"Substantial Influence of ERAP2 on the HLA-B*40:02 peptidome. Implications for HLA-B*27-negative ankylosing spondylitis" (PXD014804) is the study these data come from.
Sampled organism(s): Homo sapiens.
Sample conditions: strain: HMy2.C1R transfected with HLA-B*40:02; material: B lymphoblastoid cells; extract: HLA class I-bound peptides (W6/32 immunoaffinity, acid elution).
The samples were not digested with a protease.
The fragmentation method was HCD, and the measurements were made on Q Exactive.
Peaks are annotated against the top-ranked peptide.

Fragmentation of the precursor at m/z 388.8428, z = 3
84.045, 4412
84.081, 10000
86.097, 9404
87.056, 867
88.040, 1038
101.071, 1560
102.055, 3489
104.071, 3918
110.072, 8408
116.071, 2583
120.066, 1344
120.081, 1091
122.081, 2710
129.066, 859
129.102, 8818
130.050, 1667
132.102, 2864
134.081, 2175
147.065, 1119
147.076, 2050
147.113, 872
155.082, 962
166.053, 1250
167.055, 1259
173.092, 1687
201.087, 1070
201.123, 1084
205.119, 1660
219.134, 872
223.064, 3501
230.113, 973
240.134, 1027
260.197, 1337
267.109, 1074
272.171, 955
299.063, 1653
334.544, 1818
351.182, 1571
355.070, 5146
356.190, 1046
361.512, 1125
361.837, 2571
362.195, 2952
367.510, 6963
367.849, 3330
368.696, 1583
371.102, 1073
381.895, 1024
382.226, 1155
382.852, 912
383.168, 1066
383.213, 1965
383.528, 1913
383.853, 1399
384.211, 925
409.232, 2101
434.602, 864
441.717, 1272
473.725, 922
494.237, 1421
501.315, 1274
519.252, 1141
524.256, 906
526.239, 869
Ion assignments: 84.05 E-H2O immonium | 88.04 D immonium | 101.07 Q immonium | 102.06 E immonium | 110.07 H immonium | 116.07 y1 | 205.12 y3^2 | 267.11 b2 | 272.17 y2 | 367.51 parent-CH4SO^3 | 383.17 parent-NH3^3 | 409.23 y3 | 494.24 b4 | 524.26 y4
Possible sequences:
1) HEVQM(+15.99)DHRP (0.90)
Molecular formula: C47H73N17O16S
Error: -6.5 ppm
Matched intensity: 27%
Bonds covered: 6 of 8